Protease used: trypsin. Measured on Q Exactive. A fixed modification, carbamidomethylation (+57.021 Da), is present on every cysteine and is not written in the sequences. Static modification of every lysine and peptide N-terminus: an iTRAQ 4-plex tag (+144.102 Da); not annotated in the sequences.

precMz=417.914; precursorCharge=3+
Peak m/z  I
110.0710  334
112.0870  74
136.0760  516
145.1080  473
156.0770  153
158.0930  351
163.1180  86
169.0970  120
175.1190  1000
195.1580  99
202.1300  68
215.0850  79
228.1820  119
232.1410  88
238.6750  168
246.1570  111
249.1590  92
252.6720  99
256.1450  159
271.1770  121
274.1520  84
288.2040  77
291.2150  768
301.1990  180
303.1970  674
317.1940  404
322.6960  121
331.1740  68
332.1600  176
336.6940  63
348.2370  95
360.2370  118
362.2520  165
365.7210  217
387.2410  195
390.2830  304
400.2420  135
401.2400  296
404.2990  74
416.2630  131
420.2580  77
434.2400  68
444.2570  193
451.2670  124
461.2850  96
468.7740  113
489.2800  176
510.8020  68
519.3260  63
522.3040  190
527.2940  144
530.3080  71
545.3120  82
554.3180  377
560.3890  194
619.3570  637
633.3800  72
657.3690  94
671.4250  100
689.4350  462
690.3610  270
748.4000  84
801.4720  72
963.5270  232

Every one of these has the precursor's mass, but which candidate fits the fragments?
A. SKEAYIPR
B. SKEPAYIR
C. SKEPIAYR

Pick B, SKEPAYIR.

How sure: 99%
Explained peaks:
112.0870 immonium R-NH3
136.0760 immonium Y
145.1080 whole tag
158.0930 y1-NH3
175.1190 y1
232.1410 b1
252.6720 b2++
271.1770 y2-NH3
288.2040 y2
317.1940 b3++
332.1600 PAY internal
365.7210 b4++
401.2400 b5++
434.2400 y3-NH3
451.2670 y3
510.8020 y7++
522.3040 y4
530.3080 b7-H2O++
619.3570 y5
633.3800 b3
748.4000 y6
801.4720 b5